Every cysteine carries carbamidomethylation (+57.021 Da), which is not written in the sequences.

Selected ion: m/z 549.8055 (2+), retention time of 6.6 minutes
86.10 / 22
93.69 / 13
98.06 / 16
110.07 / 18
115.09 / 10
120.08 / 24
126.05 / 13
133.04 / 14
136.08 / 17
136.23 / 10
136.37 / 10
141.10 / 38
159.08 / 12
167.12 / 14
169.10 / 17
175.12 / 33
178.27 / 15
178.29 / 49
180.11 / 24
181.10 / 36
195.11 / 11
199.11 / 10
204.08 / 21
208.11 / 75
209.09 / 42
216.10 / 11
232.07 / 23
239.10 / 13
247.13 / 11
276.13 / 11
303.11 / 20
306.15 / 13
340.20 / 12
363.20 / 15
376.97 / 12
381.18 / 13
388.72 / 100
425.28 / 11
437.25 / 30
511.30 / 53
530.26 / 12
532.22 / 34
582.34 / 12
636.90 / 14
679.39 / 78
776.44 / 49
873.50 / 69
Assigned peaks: 388.72 = y8²⁺ | 679.39 = y7 | 208.11 = b2-H2O | 873.50 = y9 | 511.30 = y5 | 776.44 = y8 | 209.09 = b2-NH3 | 141.10 = PA-CO internal | 175.12 = y1 | 437.25 = y9²⁺ | 169.10 = PA internal | 363.20 = PPPA internal | 167.12 = PP-CO internal | 306.15 = b3-NH3 | 582.34 = y6 | 340.20 = y7²⁺ | 195.11 = PP internal
Top hit: QPPPPAPAPAR, probability 0.99
Mods: none | Calculated monoisotopic mass: 1097.5982 Da | Intensity explained: 56% | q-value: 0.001 | From protein: Neurosecretory protein VGF (VGF, O15240)

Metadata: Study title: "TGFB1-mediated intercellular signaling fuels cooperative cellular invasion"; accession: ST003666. The analysed material came from Homo sapiens. Sample details: material: conditioned medium; strain: leader subpopulation. The proteins were cleaved with trypsin. The mass spectrometer used was Thermo Orbitrap Fusion Lumos Tribrid, with HCD as the fragmentation method.